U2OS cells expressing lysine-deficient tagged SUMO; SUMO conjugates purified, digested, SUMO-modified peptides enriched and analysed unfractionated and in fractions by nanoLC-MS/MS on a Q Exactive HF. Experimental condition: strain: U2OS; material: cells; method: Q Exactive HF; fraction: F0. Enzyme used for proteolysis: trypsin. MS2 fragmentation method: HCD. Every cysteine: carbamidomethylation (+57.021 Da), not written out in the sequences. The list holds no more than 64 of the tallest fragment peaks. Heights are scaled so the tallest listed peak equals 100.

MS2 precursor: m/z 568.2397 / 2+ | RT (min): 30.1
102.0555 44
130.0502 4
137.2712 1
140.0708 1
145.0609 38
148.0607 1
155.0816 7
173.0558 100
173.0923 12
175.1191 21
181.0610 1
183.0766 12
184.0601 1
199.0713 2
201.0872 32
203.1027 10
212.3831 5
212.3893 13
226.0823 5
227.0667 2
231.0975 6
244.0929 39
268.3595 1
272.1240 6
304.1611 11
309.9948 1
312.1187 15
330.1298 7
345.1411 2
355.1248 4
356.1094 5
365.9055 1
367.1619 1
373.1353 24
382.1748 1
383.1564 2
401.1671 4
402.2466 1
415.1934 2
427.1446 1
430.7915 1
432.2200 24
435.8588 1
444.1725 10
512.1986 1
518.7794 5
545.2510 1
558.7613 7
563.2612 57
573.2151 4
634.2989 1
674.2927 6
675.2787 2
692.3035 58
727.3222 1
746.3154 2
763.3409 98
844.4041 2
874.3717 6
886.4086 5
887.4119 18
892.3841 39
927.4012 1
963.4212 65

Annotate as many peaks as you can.
175.1191 [y1 +R], 304.1611 [y2 +E], 432.2200 [y3 +Q], 563.2612 [y4 +M], 692.3035 [y5 +E], 763.3409 [y6 +A], 382.1748 [y6++], 892.3841 [y7 +E], 963.4212 [y8 +A], 173.0558 [b1 +(carb)-E], 244.0929 [b2 +A], 373.1353 [b3 +E], 444.1725 [b4 +A], 573.2151 [b5 +E], 415.1934 [y3-NH3], 545.2510 [y4-H2O], 674.2927 [y5-H2O], 675.2787 [y5-NH3], 746.3154 [y6-NH3], 874.3717 [y7-H2O], 226.0823 [b2-H2O], 355.1248 [b3-H2O], 145.0609 [a1], 345.1411 [a3], 173.0923 [AE-CO internal], 183.0766 [AE-H2O internal], 201.0872 [AE internal], 272.1240 [AEA internal], 312.1187 [EAE-H2O internal], 330.1298 [EAE internal], 401.1671 [AEAE internal], 102.0555 [Imm-E]

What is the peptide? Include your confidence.
(carb)-EAEAEMQER
Match probability: 99%

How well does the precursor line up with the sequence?
Theoretical m/z = 568.2379, thus error = +3.3 ppm.